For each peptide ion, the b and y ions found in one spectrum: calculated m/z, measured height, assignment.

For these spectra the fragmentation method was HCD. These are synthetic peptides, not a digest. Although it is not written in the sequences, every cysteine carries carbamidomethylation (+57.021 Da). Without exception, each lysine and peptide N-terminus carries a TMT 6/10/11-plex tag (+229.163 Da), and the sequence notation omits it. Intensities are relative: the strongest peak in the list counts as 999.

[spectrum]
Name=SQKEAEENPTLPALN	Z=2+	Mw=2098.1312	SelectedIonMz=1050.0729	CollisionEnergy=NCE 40
#1 133.061 100 (y1)
#2 246.145 120 (y2)
#3 317.202 30 (b1)
#4 414.235 140 (y4)
#5 445.261 40 (b2)
#6 527.319 10 (y5)
#7 630.845 350 (b7++)
#8 687.867 999 (b8++)
#9 736.393 180 (b9++)
#10 786.917 150 (b10++)
#11 802.519 70 (b3)
#12 843.459 10 (b11++)
#13 931.561 120 (b4)
#14 1002.598 70 (b5)
#15 1131.641 130 (b6)
#16 1260.684 130 (b7)
#17 1374.727 210 (b8)
#18 1471.779 20 (b9)
#19 1572.827 20 (b10)

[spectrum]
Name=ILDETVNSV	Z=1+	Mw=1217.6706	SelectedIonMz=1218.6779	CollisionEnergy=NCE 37
#1 205.118 10 (y2)
#2 343.254 659 (b1)
#3 456.338 290 (b2)
#4 571.365 999 (b3)
#5 700.408 579 (b4)
#6 801.456 420 (b5)
#7 900.524 100 (b6)
#8 1014.567 80 (b7)
#9 1101.599 10 (b8)

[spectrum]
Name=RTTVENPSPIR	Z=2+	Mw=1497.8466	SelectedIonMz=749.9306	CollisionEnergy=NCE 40
#1 175.119 999 (y1)
#2 288.203 60 (y2)
#3 385.256 150 (y3)
#4 386.271 200 (b1)
#5 408.742 130 (b5++)
#6 465.764 340 (b6++)
#7 514.290 180 (b7++)
#8 557.806 280 (b8++)
#9 569.341 210 (y5)
#10 662.875 150 (b10++)
#11 683.383 400 (y6)
#12 812.426 70 (y7)
#13 816.478 280 (b5)
#14 911.495 100 (y8)
#15 930.521 360 (b6)
#16 1012.542 140 (y9)
#17 1113.590 320 (y10)
#18 1114.605 300 (b8)